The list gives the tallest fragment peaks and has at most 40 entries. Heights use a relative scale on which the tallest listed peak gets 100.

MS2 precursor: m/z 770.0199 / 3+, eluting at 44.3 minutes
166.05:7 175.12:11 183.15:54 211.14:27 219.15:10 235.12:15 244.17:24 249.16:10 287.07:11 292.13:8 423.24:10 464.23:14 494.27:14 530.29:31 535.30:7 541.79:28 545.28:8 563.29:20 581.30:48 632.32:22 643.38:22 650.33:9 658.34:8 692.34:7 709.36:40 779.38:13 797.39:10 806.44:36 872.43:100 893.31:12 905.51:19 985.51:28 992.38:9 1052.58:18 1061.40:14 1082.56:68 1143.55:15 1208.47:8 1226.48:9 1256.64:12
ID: C[Trioxidation]YDPHTGAVSFPIYQSATFR
Probability: 0.80
Close rivals: other, probability 0.20
Precursor neutral mass: 2307.038 Da
Interpreted peaks: y1 +R (175.12) | y3 +TF (423.24) | y4 +A (494.27) | y5 +S (581.30) | y6 +Q (709.36) | y7 +Y (872.43) | y8 +I (985.51) | y9 +P (1082.56) | y9(2+) (541.79) | b8 (893.31) | b9 +V (992.38) | b11 +SF (1226.48) | y5-H2O (563.29) | y6-NH3 (692.34) | y11-NH3(2+) (650.33) | b10-H2O (1061.40) | b11-H2O (1208.47) | a2 (287.07) | internal-PI-CO (183.15) | internal-PI (211.14) | internal-PH (235.12) | internal-YQ (292.13) | internal-PHTGA (464.23)

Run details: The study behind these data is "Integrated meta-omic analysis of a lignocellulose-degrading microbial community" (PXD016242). The sample: organism: SEM1b microbial consortium (Ruminiclostridium thermocellum, Coprothermobacter proteolyticus, Methanothermobacter thermautotrophicus and others); material: cells from culture; medium: spruce cellulose medium; time: 38 h. Proteins were cut into peptides with trypsin. MS instrument: Q Exactive | fragmentation: HCD.